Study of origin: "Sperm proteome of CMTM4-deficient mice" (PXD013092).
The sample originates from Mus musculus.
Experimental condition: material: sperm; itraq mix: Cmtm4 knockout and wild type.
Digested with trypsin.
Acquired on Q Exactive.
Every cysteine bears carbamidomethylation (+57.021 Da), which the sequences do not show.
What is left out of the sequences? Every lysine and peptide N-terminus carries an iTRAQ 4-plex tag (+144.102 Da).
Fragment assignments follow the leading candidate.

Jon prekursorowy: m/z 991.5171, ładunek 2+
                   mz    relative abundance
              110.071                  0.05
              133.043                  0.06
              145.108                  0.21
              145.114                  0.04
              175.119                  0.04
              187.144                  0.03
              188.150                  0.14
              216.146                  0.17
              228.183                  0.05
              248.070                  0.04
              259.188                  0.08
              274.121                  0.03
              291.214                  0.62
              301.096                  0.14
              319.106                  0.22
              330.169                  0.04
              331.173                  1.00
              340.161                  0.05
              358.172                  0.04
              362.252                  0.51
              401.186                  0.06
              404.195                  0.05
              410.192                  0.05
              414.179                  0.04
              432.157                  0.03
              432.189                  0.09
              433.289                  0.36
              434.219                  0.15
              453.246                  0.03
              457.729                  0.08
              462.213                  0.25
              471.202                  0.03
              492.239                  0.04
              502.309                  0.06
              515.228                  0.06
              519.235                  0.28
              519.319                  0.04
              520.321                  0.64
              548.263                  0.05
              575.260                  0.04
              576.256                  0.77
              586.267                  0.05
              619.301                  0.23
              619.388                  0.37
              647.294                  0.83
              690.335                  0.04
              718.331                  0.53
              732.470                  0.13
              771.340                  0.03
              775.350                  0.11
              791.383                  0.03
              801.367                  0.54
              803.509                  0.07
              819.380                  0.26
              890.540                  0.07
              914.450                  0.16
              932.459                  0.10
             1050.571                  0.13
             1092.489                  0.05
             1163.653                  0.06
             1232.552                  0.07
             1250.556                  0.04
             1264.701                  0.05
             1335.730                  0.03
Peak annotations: 291.214: y1 +K | 362.252: y2 +A | 433.289: y3 +A | 520.321: y4 +S | 619.388: y5 +V | 732.470: y6 +I | 803.509: y7 +A | 890.540: y8 +S | 1050.571: y9 +C | 1163.653: y10 +I | 1264.701: y11 +T | 1335.730: y12 +A | 216.146: b1 +A | 331.173: b2 +D | 462.213: b3 +M | 519.235: b4 +G | 576.256: b5 +G | 647.294: b6 +A | 718.331: b7 +A | 819.380: b8 +T | 932.459: b9 +I | 1092.489: b10 +C | 1250.556: b12 +SA | 502.309: y4-H2O | 801.367: b8-H2O | 914.450: b9-H2O | 1232.552: b12-H2O | 188.150: a1 | 434.219: a3 | 548.263: a5 | 619.301: a6 | 690.335: a7 | 791.383: a8 | 248.070: CS internal | 274.121: IC internal | 301.096: CSA-H2O internal | 319.106: CSA internal | 432.189: ICSA internal | 133.043: imm C(cam) | 145.108: intact tag
Hits:
  ADMGGAATICSAIVSAAK, probability 99%
Modifications: only the fixed ones; Formula: C77[13C]6H144N22[15N]2O27S2; Calculated monoisotopic mass: 1981.0216 Da; Error: -1.0 ppm; Intensity explained: 89%; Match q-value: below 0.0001; Protein's organism: Mus musculus; Precursor neutral mass: 1981.020 Da